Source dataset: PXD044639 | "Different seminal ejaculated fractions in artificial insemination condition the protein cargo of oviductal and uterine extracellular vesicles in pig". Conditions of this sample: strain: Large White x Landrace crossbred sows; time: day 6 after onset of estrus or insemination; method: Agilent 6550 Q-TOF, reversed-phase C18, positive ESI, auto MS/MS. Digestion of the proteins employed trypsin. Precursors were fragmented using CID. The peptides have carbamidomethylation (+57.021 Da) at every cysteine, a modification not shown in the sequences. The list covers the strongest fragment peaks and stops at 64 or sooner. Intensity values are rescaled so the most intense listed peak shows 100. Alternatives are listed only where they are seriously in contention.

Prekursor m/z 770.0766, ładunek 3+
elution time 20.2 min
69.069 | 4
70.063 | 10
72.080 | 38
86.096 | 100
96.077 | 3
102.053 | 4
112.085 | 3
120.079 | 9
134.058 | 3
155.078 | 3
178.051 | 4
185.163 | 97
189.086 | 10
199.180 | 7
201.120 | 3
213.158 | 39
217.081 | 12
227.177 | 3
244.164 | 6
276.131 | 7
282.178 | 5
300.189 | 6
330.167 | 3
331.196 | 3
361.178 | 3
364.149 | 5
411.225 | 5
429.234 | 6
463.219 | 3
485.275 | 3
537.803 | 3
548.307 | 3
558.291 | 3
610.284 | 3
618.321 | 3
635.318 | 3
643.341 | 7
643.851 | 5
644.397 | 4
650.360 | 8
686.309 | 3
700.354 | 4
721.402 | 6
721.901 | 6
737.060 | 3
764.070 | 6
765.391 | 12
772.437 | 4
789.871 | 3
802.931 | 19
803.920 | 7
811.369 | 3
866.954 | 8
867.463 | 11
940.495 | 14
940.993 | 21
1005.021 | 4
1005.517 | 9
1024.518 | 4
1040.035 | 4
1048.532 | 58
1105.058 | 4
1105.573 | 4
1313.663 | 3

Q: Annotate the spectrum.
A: 650.360 -> y5, 765.391 -> y6 +D, 537.803 -> y9++ +PVI, 643.341 -> y12++ +PGG, 721.402 -> y13++ +R, 802.931 -> y14++ +Y, 866.954 -> y15++ +Q, 940.495 -> y16++ +F, 1005.021 -> y17++ +E, 1048.532 -> y18++ +S, 1105.058 -> y19++ +I, 213.158 -> b2 +VI, 300.189 -> b3 +S, 429.234 -> b4 +E, 485.275 -> y4-H2O, 1040.035 -> y18-NH3++, 282.178 -> b3-H2O, 411.225 -> b4-H2O, 558.291 -> b5-H2O, 1005.517 -> b8-H2O, 1313.663 -> b12-H2O, 185.163 -> a2, 764.070 -> precursor-H2O+++, 189.086 -> int(SE-CO), 217.081 -> int(SE), 330.167 -> int(ISE), 364.149 -> int(SEF), 70.063 -> imm P, 72.080 -> imm V, 86.096 -> imm L/I, 120.079 -> imm F, 721.901 -> y13++ isotope, 867.463 -> y15++ isotope, 940.993 -> y16++ isotope

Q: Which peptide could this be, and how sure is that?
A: {"VISEFQYRPGGPVIDFLNTR": 0.99}

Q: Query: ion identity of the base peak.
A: The peak at m/z 86.096 is imm L/I: the immonium ion of leucine or isoleucine.

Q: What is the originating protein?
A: Mucin 4, cell surface associated (A0A4X1TNC5), residues 997 to 1016 (other genes whose proteins hold it: 9).

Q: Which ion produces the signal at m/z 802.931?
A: Ion: y14++. m/z: 802.931. Corresponds to the last 14 residues (YRPGGPVIDFLNTR), charge 2+.